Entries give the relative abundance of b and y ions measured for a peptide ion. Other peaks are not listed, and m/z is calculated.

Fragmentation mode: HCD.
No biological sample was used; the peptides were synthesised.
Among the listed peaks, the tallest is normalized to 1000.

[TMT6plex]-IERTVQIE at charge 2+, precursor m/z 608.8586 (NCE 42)
148.060[359] [y1], 261.145[207] [y2], 343.254[261] [b1]
365.226[217] [b4++], 414.761[185] [b5++], 472.297[315] [b2]
478.790[1000] [b6++], 535.332[98] [b7++], 628.398[43] [b3]
729.446[54] [b4], 745.420[217] [y6], 828.514[163] [b5]
874.463[196] [y7], 956.573[163] [b6]

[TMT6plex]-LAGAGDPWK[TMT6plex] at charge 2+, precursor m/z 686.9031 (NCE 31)
343.254[170] [b1], 376.276[140] [y1], 414.291[120] [b2]
471.313[40] [b3], 542.350[60] [b4], 562.355[30] [y2]
599.371[30] [b5], 659.408[1000] [y3], 714.398[930] [b6]
774.435[20] [y4], 831.456[50] [y5], 902.493[20] [y6]
959.515[80] [y7], 997.530[30] [b8], 1030.552[130] [y8]

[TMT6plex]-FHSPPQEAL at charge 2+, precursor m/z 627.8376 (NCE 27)
132.102[50] [y1], 203.139[40] [y2], 332.182[10] [y3]
349.695[20] [b4++], 377.239[10] [b1], 462.250[320] [b6++]
514.298[190] [b2], 526.772[960] [b7++], 562.290[1000] [b8++]
601.330[520] [b3], 654.346[360] [y6], 698.382[30] [b4]
741.378[50] [y7], 923.494[60] [b6], 1052.536[30] [b7]

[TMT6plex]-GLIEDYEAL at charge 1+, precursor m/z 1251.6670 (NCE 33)
287.192[150] [b1], 400.276[430] [b2], 513.360[340] [b3]
642.402[290] [b4], 757.429[1000] [b5], 920.493[230] [b6]
1049.535[430] [b7], 1120.572[200] [b8]

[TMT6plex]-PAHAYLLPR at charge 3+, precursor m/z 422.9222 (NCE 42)
175.119[240] [y1], 268.163[360] [b3++], 272.172[180] [y2]
303.682[90] [b4++], 327.223[30] [b1], 385.256[110] [y3]
398.260[1000] [b2], 498.340[170] [y4], 535.319[130] [b3]
606.356[50] [b4], 661.403[150] [y5], 732.440[80] [y6]

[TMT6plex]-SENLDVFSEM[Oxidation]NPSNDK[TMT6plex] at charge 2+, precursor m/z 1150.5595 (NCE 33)
317.202[112] [b1], 376.276[978] [y1], 446.245[236] [b2]
491.303[157] [y2], 560.288[259] [b3], 605.346[124] [y3]
673.372[180] [b4], 692.378[45] [y4], 788.399[1000] [b5]
789.430[832] [y5], 887.467[405] [b6], 903.473[169] [y6]
1034.536[202] [b7], 1050.509[34] [y7], 1121.568[56] [b8]
1179.551[22] [y8], 1250.610[124] [b9], 1266.583[34] [y9]
1413.652[34] [y10], 1511.689[22] [b11], 1512.720[45] [y11]

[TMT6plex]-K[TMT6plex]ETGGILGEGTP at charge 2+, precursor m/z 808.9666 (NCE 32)
116.071[140] [y1], 217.118[70] [y2], 522.826[270] [b6++]
579.368[400] [b7++], 587.428[30] [b1], 607.879[240] [b8++]
672.400[610] [b9++], 700.911[730] [b10++], 716.471[30] [b2]
751.435[1000] [b11++], 817.518[20] [b3], 874.540[10] [b4]
931.561[40] [b5], 1044.645[90] [b6], 1157.729[70] [b7]
1214.751[30] [b8], 1343.793[30] [b9], 1400.815[30] [b10]
1501.863[10] [b11]

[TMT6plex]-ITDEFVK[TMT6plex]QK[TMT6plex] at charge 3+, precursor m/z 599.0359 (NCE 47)
343.254[860] [b1], 376.276[910] [y1], 431.300[120] [y3++]
444.302[220] [b2], 480.834[60] [y4++], 504.334[590] [y2]
554.368[120] [y5++], 559.329[1000] [b3], 618.889[110] [y6++]
646.387[40] [b7++], 676.403[40] [y7++], 688.371[710] [b4]
726.927[70] [y8++], 835.440[480] [b5], 861.592[90] [y3]
934.508[210] [b6], 960.661[50] [y4]

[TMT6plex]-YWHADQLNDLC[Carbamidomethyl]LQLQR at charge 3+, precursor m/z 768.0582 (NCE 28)
175.119[100] [y1], 303.178[110] [y2], 358.690[300] [b3++]
393.234[30] [b1], 394.208[170] [b4++], 409.221[20] [y6++]
416.262[130] [y3], 451.722[620] [b5++], 465.763[10] [y7++]
515.751[1000] [b6++], 544.320[160] [y4], 572.293[360] [b7++]
579.313[70] [b2], 629.314[210] [b8++], 636.840[10] [y10++]
657.404[170] [y5], 686.828[600] [b9++], 716.372[120] [b3]
743.370[140] [b10++], 787.409[60] [b4], 817.435[290] [y6]
823.385[90] [b11++], 879.927[30] [b12++], 902.436[80] [b5]
930.519[140] [y7], 943.956[30] [b13++], 1000.499[10] [b14++]
1030.494[20] [b6], 1045.546[130] [y8], 1143.578[30] [b7]
1159.589[210] [y9], 1272.673[50] [y10], 1400.731[20] [y11]
1515.758[10] [y12]

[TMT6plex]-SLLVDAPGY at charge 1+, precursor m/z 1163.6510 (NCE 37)
317.202[360] [b1], 336.155[70] [y3], 430.286[690] [b2]
543.370[660] [b3], 642.439[190] [b4], 757.466[1000] [b5]
828.503[70] [b6]

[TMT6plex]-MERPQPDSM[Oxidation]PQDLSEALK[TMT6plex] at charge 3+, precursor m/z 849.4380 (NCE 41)
323.681[60] [b3++], 361.211[140] [b1], 372.207[30] [b4++]
376.276[890] [y1], 436.237[80] [b5++], 484.763[40] [b6++]
489.360[430] [y2], 490.253[170] [b2], 542.276[1000] [b7++]
560.397[510] [y3], 585.792[270] [b8++], 646.354[120] [b3]
659.310[50] [b9++], 689.440[250] [y4], 743.407[50] [b4]
776.472[450] [y5], 829.379[80] [b12++], 838.424[10] [y13++]
871.466[70] [b5], 889.556[220] [y6], 929.437[60] [b14++]
1004.583[150] [y7], 1083.545[310] [b7], 1132.641[40] [y8]
1170.578[110] [b8], 1229.694[100] [y9]

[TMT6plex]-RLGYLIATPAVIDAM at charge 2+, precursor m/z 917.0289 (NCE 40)
150.058[380] [y1], 221.095[240] [y2], 336.122[40] [y3]
386.271[170] [b1], 508.826[850] [b7++], 556.377[60] [b3]
559.350[1000] [b8++], 607.877[240] [b9++], 643.395[800] [b10++]
692.929[90] [b11++], 719.440[150] [b4], 806.985[40] [b13++]
832.524[380] [b5], 945.608[270] [b6], 1016.645[300] [b7]
1117.693[250] [b8], 1285.783[160] [b10]